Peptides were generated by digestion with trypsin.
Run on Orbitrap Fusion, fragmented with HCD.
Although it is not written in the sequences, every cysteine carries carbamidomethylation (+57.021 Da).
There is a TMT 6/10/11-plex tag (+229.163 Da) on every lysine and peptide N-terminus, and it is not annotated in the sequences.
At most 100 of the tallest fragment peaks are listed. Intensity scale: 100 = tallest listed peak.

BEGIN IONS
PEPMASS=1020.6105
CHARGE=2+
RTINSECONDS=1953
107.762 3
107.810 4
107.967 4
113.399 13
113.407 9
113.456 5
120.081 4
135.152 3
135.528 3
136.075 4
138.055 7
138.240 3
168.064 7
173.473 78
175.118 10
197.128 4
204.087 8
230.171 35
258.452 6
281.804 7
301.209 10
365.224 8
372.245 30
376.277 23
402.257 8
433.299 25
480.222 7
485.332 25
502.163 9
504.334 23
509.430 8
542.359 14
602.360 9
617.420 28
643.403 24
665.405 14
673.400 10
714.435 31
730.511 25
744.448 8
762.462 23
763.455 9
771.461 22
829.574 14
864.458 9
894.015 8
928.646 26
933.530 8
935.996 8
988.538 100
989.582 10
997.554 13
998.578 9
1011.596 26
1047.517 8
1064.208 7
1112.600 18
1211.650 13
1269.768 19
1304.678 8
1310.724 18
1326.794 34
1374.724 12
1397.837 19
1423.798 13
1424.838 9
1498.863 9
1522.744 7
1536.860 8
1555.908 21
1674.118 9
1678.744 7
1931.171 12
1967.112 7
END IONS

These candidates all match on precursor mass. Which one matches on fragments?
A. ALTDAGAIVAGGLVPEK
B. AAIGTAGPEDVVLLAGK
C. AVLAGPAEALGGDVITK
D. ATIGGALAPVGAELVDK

Pick B, AAIGTAGPEDVVLLAGK. For the b and y ions, the match counts are 4 for A, 25 for B, 2 for C and 4 for D.

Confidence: almost certain, 99%
Annotation: {"230.171": "tag ion", "301.209": "b1", "372.245": "b2", "376.277": "y1", "433.299": "y2", "485.332": "b3", "504.334": "y3", "542.359": "b4", "617.420": "y4", "643.403": "b5", "714.435": "b6", "730.511": "y5", "771.461": "b7", "829.574": "y6", "928.646": "y7", "997.554": "b9", "1011.596": "parent-H2O(2+)", "1112.600": "b10", "1211.650": "b11", "1269.768": "y10", "1310.724": "b12", "1326.794": "y11", "1397.837": "y12", "1423.798": "b13", "1498.863": "y13", "1536.860": "b14", "1555.908": "y14"}